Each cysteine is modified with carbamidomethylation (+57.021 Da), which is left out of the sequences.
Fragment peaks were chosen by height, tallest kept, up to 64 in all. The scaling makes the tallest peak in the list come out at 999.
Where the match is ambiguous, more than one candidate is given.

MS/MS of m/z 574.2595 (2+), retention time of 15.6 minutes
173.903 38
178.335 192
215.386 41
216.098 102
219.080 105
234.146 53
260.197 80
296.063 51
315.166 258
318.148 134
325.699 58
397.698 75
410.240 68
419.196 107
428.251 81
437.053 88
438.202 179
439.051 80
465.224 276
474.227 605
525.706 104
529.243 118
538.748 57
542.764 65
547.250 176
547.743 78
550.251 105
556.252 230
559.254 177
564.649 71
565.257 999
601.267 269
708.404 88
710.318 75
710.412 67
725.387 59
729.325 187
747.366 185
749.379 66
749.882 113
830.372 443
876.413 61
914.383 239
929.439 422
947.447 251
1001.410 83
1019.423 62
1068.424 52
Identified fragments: 234.146 y2 +SK, 438.202 y4 +GM[+15.9949], 601.267 y5 +Y, 729.325 y6 +Q, 830.372 y7 +T, 929.439 y8 +V, 465.224 y8²⁺, 219.080 b2 +SM, 318.148 b3 +V, 419.196 b4 +T, 547.250 b5 +Q, 710.318 b6 +Y, 914.383 b8 +GM[+15.9949], 1001.410 b9 +S, 529.243 b5-H2O, 565.257 p-H2O²⁺
Possible peptides:
1. SMVTQYGM[+15.9949]SK	almost certain
Modified residues: oxidation on M8
Formula: C47H78N12O17S2
Precursor mass error: -0.4 ppm
Matched intensity: 51%
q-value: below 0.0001
Residues whose order the peaks leave open: S1-M2, G7-M8

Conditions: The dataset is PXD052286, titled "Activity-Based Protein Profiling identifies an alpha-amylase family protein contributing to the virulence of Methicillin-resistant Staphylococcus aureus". The sample was sourced from Staphylococcus aureus. Sample conditions: strain: USA300 JE2; material: cells; medium: tryptic soy agar with 100 mM MgCl2; time: 24 h growth; extract: streptavidin enrichment of probe-labelled proteins. Enzymatic digestion was performed using trypsin. Fragmentation was carried out by CID, with LTQ Orbitrap as the instrument.